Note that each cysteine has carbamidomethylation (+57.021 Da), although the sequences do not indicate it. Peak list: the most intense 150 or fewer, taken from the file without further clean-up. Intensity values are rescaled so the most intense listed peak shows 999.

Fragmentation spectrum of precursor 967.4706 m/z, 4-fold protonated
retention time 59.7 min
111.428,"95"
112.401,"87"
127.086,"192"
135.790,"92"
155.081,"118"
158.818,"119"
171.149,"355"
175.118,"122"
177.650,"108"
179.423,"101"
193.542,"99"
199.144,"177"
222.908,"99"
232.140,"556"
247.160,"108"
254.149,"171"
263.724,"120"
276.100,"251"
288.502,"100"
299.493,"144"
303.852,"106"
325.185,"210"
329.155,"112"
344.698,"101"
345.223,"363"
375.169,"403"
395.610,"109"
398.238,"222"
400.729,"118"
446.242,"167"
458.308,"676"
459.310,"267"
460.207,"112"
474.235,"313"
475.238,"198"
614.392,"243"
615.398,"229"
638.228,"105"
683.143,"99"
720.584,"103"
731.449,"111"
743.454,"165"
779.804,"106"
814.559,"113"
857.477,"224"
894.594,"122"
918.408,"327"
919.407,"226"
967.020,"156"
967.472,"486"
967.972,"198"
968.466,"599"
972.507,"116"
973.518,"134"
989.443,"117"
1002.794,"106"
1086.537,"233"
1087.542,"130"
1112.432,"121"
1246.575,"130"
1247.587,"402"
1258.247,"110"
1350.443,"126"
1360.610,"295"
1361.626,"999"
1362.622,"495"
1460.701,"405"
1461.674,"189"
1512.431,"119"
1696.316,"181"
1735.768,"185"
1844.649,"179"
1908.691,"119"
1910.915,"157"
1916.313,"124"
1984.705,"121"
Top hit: NAGRDCSRRSSPVYVGRVVSGM[Oxidation]VNCNDDQGVLLGR 90%
Chemical formula: C155H260N56O54S3; Calculated monoisotopic mass: 3865.8483 Da; Error: +1.3 ppm; Bond coverage: 11 of 34; Organism: Homo sapiens; Order not shown by the fragments: N1-S11, P12-V23, D28-Q29, G30-V31
Peak identities:
- 175.118: y1
- 232.140: y2
- 329.155: int GRD
- 345.223: y3
- 398.238: int QGVL
- 458.308: y4
- 459.310: y4 isotope
- 614.392: y6
- 857.477: y8
- 972.507: y9
- 973.518: y9 isotope
- 1086.537: y10
- 1087.542: y10 isotope
- 1246.575: y11
- 1247.587: b11
- 1360.610: y12

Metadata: The sample was sourced from Homo sapiens. Sample conditions: clinical group: histologically normal; time: adult; material: gallbladder; extract: basic reversed-phase peptide fractionation; method: basic reversed-phase fractionation, LTQ Orbitrap Elite; fraction: 15. For digestion, trypsin was used. Dissociation method: HCD.